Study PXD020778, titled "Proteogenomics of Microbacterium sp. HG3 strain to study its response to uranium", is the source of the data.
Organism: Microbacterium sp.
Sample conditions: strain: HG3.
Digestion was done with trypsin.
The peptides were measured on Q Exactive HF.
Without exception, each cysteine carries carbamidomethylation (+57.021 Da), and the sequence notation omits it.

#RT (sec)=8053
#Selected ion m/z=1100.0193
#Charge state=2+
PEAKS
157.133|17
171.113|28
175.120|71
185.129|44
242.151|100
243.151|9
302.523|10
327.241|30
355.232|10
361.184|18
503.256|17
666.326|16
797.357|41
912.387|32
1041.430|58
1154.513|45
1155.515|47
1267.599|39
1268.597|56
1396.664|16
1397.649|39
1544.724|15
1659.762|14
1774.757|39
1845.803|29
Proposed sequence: ALGLADDFELIEDMYAAADR
How sure: secure, 99%
PTMs: none; Molecular formula: C96H147N23O34S; Calculated mass: 2198.0201 Da; Explained intensity: 81%; Backbone bonds with an ion: 13 of 19; Measured neutral mass: 2198.024 Da
Marked peaks: 157.133 a2; 171.113 internal-LG; 175.120 y1; 185.129 b2; 242.151 b3; 327.241 a4; 355.232 b4; 361.184 y3; 503.256 y5; 666.326 y6; 797.357 y7; 912.387 y8; 1041.430 y9; 1154.513 y10; 1155.515 y10+i; 1267.599 y11; 1268.597 y11+i; 1396.664 y12